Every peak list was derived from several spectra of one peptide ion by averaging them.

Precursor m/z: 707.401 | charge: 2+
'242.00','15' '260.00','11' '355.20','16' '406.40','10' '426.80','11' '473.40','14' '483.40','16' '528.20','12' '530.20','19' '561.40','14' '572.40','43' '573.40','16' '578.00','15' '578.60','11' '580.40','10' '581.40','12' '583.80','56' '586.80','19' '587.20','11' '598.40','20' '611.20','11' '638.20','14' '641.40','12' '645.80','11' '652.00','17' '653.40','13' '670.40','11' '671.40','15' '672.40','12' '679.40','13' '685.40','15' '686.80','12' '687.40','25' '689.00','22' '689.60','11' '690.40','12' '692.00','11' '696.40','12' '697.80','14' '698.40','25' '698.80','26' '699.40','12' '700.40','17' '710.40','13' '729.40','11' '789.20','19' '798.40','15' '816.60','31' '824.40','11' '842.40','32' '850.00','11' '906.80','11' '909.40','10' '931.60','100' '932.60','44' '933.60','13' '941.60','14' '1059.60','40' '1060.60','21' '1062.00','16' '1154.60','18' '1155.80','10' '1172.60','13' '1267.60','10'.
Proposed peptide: AGILKDEDVAAALK (confident, 99%)
Modified residues: none | Elemental formula: C62H108N16O21 | Calculated monoisotopic mass: 1412.7875 Da | Bonds covered: 8 of 13 | Protein: Parvalbumin-2 (pvalb2, Q9I8V0) | Protein positions: 4-17 | Stretches of unproven order: A1-I3, L13-K14
Annotated peaks: 931.60 (y9) | 932.60 (y9 isotope) | 572.40 (y6) | 1059.60 (y10) | 842.40 (b8) | 816.60 (y8) | 698.40 (prec-18^2) | 687.40 (y7) | 1060.60 (y10 isotope) | 598.40 (b6) | 1154.60 (b12) | 573.40 (y6 isotope) | 483.40 (b5) | 355.20 (b4) | 578.00 (b12^2 or y11-18^2) | 941.60 (b9) | 473.40 (y5) | 710.40 (b7-17) | 1172.60 (y11) | 581.40 (b6-17) | 670.40 (y7-17) | 824.40 (b8-18) | 580.40 (b6-18)

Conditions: Source species: Danio rerio. Fragmentation mode: CID. Fragment masses are of low resolution, good to about 0.5 m/z.